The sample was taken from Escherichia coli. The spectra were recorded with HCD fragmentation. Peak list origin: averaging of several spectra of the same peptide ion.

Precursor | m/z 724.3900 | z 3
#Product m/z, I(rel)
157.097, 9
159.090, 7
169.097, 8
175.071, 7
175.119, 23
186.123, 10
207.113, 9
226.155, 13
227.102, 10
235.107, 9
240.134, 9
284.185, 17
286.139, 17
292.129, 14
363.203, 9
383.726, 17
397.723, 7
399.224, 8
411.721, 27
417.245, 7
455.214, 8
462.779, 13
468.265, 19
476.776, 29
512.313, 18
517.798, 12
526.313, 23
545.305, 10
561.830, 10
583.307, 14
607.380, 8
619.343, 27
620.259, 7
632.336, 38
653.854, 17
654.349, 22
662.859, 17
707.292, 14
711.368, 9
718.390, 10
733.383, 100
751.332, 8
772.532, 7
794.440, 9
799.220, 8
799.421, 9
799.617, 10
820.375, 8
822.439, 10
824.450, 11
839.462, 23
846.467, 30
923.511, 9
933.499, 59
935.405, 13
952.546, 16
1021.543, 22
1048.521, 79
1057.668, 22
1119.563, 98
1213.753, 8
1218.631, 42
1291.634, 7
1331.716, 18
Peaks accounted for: [(733.383, "y6"), (1119.563, "y10"), (1048.521, "y9"), (933.499, "y8"), (1218.631, "y11"), (632.336, "y5"), (846.467, "y7"), (411.721, "b7-H2O(2+)"), (175.119, "y1"), (654.349, "b6"), (1331.716, "y12"), (286.139, "internal VAD"), (583.307, "b5"), (226.155, "b2"), (517.798, "b9-H2O(2+)"), (718.390, "p-H2O(3+)"), (227.102, "internal PE"), (822.439, "b7-H2O"), (545.305, "y4"), (399.224, "internal LVAD"), (169.097, "b3-H2O(2+)"), (455.214, "internal PELD"), (417.245, "y3")]
Sequence: KPELDAK(cm)LVADSITSQLER
Match confidence: almost certain, 99%
Runners-up: nothing close
Modifications: carboxymethylation on K7
Calculated monoisotopic mass: 2170.1481 Da
Share of listed intensity explained: 56%
Bonds covered: 14 of 18